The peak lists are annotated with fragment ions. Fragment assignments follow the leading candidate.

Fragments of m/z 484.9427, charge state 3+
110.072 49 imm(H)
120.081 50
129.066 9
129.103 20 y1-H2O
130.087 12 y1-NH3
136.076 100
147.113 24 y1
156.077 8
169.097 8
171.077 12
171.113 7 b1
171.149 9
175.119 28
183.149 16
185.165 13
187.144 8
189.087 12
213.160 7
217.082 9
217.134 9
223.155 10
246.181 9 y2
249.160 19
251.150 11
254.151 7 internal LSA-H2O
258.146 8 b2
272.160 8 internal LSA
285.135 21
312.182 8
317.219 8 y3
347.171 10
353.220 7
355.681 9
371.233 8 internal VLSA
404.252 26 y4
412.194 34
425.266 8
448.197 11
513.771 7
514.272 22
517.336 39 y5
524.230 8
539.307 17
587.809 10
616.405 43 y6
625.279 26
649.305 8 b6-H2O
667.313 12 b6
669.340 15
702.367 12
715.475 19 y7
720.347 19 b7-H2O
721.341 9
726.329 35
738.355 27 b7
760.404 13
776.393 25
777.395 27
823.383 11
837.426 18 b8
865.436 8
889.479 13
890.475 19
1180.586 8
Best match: [+57.0215]-LSHANSAVVLSAVK - 55%; LSH[+57.0215]ANSAVVLSAVK - 30%; none of these - 15%
Measured neutral mass: 1451.806 Da

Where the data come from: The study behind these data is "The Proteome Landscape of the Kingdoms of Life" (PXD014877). Conditions of this sample: organism: Gallus gallus; fraction: high-pH fraction 7. Digested with trypsin. Mass spectrometer Q Exactive, fragmentation HCD.